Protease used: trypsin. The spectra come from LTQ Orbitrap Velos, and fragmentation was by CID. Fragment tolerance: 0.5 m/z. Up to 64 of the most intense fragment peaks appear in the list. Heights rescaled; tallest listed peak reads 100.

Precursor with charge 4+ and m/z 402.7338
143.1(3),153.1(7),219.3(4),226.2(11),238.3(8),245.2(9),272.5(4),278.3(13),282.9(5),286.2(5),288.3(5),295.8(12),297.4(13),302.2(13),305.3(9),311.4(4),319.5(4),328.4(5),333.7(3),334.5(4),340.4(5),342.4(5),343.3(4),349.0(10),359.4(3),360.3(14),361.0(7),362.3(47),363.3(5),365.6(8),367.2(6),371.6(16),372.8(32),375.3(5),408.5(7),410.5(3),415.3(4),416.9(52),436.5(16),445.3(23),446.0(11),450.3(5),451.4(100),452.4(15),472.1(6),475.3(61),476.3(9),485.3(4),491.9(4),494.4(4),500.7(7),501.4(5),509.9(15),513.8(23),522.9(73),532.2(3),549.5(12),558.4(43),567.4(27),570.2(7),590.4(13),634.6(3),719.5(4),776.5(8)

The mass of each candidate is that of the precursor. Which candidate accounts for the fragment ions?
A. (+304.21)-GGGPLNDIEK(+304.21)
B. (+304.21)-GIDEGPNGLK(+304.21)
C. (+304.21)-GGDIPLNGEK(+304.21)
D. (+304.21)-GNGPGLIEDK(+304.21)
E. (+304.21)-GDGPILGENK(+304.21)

Option B. b and y ions with a match: 4 for A, 13 for B, 4 for C, 4 for D and 4 for E.

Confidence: 0.99
Annotated peaks: y1 (451.4) | y1++ (226.2) | y5++ (416.9) | y6++ (445.3) | y7++ (509.9) | y8++ (567.4) | b1 (362.3) | b2 (475.3) | b3 (590.4) | b4 (719.5) | b5 (776.5) | b8++ (522.9) | y8-H2O++ (558.4) | b8-H2O++ (513.8) | b1 iso1 (363.3) | y1 iso1 (452.4) | b2 iso1 (476.3)